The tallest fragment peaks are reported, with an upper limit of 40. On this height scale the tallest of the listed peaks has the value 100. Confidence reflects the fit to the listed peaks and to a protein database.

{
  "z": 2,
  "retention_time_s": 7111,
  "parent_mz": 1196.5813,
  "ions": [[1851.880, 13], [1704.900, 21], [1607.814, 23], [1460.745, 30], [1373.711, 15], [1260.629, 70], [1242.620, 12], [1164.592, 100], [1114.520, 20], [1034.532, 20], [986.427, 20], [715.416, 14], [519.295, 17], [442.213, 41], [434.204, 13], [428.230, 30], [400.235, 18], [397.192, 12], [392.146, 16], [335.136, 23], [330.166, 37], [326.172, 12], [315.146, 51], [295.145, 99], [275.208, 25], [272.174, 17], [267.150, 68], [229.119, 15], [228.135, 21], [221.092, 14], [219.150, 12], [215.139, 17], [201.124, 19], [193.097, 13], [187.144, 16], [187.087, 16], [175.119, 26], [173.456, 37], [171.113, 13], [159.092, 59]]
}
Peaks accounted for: 267.150 [a2], 275.208 [y2], 295.145 [b2], 392.146 [int(DEF)], 442.213 [b3], 1034.532 [y8], 1114.520 [b9-18], 1242.620 [y10-18], 1260.629 [y10], 1373.711 [y11], 1460.745 [y12], 1607.814 [y13], 1851.880 [y15]
Leading candidate: FFFVDEFSLPELREDMDKK
Est. probability: 0.99
Modified residues: none
Monoisotopic mass: 2391.1457 Da
Cleavages seen: 9 of 18
Protein match: Glutamate--tRNA ligase (gltX, Q8RDZ8)
Species: Fusobacterium nucleatum

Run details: This sample is of Fusobacterium nucleatum subsp. nucleatum ATCC 23726 origin. Conditions of this sample: strain: ATCC 23726; material: cells; genome: NZ_CP028109.1. Peptides were generated by digestion with trypsin. Fragmentation: HCD; instrument: Orbitrap Fusion.